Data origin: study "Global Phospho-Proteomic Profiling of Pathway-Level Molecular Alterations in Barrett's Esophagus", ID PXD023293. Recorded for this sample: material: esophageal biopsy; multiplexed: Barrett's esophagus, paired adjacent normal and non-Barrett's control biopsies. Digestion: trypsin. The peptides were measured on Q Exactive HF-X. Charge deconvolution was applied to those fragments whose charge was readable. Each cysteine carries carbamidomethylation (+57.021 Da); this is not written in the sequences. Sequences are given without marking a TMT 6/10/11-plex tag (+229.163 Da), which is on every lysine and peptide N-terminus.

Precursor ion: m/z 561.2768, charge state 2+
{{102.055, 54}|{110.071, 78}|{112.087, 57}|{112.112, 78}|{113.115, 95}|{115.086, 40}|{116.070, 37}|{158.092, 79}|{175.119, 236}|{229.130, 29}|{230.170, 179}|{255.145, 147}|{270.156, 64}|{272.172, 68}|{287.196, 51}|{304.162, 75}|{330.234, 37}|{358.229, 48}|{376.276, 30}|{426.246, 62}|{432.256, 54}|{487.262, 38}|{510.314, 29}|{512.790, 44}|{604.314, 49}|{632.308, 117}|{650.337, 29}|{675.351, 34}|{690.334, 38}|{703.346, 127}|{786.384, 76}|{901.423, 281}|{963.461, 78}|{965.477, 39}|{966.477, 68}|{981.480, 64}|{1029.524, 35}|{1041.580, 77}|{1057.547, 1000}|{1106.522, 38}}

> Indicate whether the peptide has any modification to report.
Yes, it bears oxidation on M6.

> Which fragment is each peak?
102.06	E immonium
112.09	R-NH3 immonium
158.09	y1-NH3
175.12	y1
230.17	intact tag
255.15	y2-NH3
272.17	y2
426.25	y4-CH4SO
604.31	a4
632.31	b4
675.35	a5
703.35	b5
786.38	b6-CH4SO

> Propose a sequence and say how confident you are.
GESEAM(ox)PR
Confidence in the match: near certain

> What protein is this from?
V-set and immunoglobulin domain-containing protein 1 (VSIG1, Q86XK7), residues 286 to 293.

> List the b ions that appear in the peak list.
b4 and b5.